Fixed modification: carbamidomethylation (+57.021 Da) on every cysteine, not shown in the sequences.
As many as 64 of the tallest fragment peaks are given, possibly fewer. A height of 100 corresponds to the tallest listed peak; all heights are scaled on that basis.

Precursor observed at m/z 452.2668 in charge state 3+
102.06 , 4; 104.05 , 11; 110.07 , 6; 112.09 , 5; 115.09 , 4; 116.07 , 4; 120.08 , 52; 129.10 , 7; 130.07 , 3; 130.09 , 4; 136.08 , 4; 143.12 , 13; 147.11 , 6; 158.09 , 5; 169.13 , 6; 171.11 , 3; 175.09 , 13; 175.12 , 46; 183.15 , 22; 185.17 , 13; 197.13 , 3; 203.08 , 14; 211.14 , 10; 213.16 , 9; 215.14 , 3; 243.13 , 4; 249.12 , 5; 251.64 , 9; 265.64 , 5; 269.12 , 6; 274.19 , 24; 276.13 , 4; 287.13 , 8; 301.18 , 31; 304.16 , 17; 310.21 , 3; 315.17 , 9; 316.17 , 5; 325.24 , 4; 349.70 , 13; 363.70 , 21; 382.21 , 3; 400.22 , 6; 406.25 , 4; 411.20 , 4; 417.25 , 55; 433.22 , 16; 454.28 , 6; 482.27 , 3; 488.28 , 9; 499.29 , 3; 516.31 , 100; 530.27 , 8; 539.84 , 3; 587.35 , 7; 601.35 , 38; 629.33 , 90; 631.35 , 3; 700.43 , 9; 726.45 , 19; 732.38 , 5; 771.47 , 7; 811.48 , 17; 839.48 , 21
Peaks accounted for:
y4: 516.31
y3: 417.25
immonium F: 120.08
y1: 175.12
int. PI-CO: 183.15
b7: 839.48
y6: 726.45
y2: 304.16
a7: 811.48
b3: 433.22
int. IV-CO: 185.17
int. PI: 211.14
int. IV: 213.16
b5²⁺: 315.17
b4: 530.27
y2-NH3: 287.13
y3-NH3: 400.22
int. PV-CO: 169.13
immonium R-NH3: 112.09
a2: 249.12
y1-NH3: 158.09
b4²⁺: 265.64
immonium E: 102.06
int. LE: 243.13
y4-NH3: 499.29
int. LE-CO: 215.14
y9²⁺: 539.84
int. ERPV: 482.27
int. VPI: 310.21
int. PV: 197.13
Sequence: FERPVPIVLER (prob. 99%)
Formula: C63H103N17O16
Calculated monoisotopic mass: 1353.7769 Da
Precursor error: +1.3 ppm
Bonds covered: 8 of 10
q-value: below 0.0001
Source protein: Peptidase, M50A (S2P protease) subfamily (MXAN_2557, Q1D997)

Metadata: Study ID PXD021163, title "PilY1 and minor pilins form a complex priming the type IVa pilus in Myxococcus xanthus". The biological material was derived from Myxococcus xanthus DK 1622. Recorded for this sample: strain: DK1622 derivative. The proteins were cleaved with trypsin. MS instrument: Q Exactive.